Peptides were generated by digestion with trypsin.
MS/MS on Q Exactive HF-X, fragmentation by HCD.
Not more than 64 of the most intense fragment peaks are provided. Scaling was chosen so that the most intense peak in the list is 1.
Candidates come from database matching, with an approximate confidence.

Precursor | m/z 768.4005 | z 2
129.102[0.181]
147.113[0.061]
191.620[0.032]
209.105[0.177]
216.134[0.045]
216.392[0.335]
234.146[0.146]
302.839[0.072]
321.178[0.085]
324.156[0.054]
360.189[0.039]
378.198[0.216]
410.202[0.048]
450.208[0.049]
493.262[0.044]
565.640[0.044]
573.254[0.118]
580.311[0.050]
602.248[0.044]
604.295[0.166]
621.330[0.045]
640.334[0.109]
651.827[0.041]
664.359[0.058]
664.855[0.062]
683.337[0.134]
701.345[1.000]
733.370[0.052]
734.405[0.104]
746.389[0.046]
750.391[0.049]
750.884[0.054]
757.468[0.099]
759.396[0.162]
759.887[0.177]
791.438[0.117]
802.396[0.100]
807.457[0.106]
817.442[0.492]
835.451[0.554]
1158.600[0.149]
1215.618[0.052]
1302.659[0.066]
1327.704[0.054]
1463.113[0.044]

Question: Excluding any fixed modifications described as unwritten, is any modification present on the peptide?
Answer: None.

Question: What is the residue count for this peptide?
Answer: It has 14 residues.

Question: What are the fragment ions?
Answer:
147.11,y1
234.15,y2
321.18,y3
378.20,y4
604.30,y6
701.35,y7
802.40,y8
1327.70,y12
664.36,y12^2
209.11,b2
493.26,b4
621.33,b5
734.41,b6
835.45,b7
1158.60,b10
1215.62,b11
1302.66,b12
651.83,b12^2
129.10,y1-18
216.13,y2-18
360.19,y4-18
683.34,y7-18
817.44,b7-18
807.46,a7
759.40,p-18^2
759.89,p-17^2
324.16,internal PPE
664.86,y12^2 isotope

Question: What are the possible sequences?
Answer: AHQRQLTPPEGSSK
P(correct): 99%

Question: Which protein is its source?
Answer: Eukaryotic translation initiation factor 3 subunit C (Eif3c, Q8R1B4), residues 516 to 529.

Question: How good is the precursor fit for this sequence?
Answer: By calculation the m/z is 768.3999, which means an error of +0.8 ppm.

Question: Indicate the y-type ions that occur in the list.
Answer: y1, y2, y3, y4, y6, y7, y8 and y12.